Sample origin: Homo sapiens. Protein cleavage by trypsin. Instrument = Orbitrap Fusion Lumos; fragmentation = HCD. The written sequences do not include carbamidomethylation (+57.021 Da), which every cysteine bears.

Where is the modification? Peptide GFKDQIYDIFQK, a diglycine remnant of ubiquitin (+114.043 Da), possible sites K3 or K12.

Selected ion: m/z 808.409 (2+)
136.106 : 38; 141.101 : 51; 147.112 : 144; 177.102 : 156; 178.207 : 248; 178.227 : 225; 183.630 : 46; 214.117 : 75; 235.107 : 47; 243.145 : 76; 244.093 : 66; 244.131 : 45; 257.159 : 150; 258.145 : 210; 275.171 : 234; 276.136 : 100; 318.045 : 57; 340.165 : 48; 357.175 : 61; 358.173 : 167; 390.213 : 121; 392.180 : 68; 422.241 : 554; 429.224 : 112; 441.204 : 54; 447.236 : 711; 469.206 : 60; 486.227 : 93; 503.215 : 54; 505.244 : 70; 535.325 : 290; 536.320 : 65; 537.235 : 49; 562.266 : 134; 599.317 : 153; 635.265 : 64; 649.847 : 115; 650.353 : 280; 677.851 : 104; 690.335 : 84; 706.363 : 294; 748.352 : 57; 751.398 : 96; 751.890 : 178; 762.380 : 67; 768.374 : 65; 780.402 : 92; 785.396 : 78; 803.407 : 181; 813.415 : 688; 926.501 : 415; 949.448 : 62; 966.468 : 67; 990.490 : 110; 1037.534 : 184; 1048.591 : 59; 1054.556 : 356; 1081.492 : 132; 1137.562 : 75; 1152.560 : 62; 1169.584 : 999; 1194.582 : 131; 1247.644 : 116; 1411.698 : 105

The observation of b3 at 447.236, y6 at 813.415 and y9 at 1169.584 is consistent with K3 and inconsistent with K12. Assigned site K3: GFK(+114.04)DQIYDIFQK.

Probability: 99%
Peak identities: y9 at 1169.584, b3 at 447.236, y6 at 813.415, y3 at 422.241, y7 at 926.501, y8 at 1054.556, y10^2 at 706.363, y4 at 535.325, y5 at 650.353, y2 at 275.171, y2-NH3 at 258.145, y8-NH3 at 1037.534, b6 at 803.407, internal-K(+114.04)D at 358.173, a2 at 177.102, internal-K(+114.04)DQI at 599.317, y2-H2O at 257.159, y1 at 147.112, b4 at 562.266, b8 at 1081.492, b9 at 1194.582, internal-FK(+114.04) at 390.213, b3-H2O at 429.224, internal-FQ at 276.136, b6-H2O at 785.396, internal-FK(+114.04)D at 505.244, internal-IYD at 392.180, b7 at 966.468, internal-DQ at 244.093, y9-NH3 at 1152.560, b7-NH3 at 949.448, internal-DQI at 357.175